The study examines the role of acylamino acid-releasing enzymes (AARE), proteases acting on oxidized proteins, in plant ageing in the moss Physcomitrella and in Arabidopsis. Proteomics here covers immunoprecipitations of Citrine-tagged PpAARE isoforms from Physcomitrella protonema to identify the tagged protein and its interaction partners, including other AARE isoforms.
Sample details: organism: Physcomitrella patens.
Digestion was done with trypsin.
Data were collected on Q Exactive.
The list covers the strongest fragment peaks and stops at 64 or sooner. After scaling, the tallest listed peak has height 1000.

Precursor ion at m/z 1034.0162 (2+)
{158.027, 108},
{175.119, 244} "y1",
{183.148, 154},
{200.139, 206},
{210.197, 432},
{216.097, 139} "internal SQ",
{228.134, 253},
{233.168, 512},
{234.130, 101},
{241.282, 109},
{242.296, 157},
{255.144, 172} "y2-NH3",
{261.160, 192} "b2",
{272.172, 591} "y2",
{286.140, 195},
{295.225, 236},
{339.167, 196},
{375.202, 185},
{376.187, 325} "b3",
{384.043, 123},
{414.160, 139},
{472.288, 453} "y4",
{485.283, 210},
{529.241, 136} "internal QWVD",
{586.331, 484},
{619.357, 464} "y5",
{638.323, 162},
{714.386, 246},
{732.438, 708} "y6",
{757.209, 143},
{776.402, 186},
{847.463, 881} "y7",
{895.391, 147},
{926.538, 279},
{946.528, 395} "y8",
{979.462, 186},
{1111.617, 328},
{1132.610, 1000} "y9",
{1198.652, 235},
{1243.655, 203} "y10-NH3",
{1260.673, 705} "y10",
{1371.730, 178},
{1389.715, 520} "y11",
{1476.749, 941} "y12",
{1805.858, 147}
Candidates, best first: {"LFDSQSEQWVDLFSLPR": "99%"}
Modifications: none
Elemental formula: C95H139N23O29
Monoisotopic mass: 2066.0109 Da
Precursor error: +3.4 ppm
Matched intensity: 57%
Bond coverage: 13 of 16
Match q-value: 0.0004
Observed mass: 2066.018 Da
Order not fixed by the main ion series: L1-F2, S4-Q5, S14-L15